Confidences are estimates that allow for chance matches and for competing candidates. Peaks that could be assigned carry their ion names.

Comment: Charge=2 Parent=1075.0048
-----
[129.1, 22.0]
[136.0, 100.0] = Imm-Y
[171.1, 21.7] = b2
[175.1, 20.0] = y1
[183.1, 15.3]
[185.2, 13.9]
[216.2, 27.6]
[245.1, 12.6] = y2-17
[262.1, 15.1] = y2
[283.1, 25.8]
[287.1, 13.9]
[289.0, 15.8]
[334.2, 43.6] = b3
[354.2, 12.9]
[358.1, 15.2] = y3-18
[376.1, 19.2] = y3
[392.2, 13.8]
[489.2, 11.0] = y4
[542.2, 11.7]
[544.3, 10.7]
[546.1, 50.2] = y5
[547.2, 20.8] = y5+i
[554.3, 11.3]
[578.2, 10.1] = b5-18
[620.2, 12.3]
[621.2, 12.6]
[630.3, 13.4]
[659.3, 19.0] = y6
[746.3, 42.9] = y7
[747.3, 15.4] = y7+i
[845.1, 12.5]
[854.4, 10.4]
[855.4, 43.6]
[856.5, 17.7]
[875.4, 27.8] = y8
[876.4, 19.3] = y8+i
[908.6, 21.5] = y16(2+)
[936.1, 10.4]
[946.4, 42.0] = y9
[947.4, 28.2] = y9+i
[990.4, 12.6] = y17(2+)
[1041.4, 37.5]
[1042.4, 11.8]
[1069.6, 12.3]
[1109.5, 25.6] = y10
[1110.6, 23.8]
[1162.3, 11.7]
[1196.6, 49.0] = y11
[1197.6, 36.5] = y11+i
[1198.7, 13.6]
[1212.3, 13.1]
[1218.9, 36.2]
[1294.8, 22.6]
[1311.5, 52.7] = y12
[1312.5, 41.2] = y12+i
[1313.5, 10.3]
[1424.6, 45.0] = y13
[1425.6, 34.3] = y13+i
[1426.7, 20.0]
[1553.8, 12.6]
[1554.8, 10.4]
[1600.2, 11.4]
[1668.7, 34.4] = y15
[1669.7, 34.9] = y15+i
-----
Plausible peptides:
1. VAYFN[Deamidated]ELDSYAESLGLNSR 0.90
Monoisotopic mass: 2148.0011 Da; Backbone bonds with an ion: 16 of 18; Observed mass: 2147.995 Da

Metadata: enzyme=trypsin. The peptide ions were fragmented by HCD; the mass spectrometer was Orbitrap Fusion. Expect fragment mass errors of up to 0.5 m/z.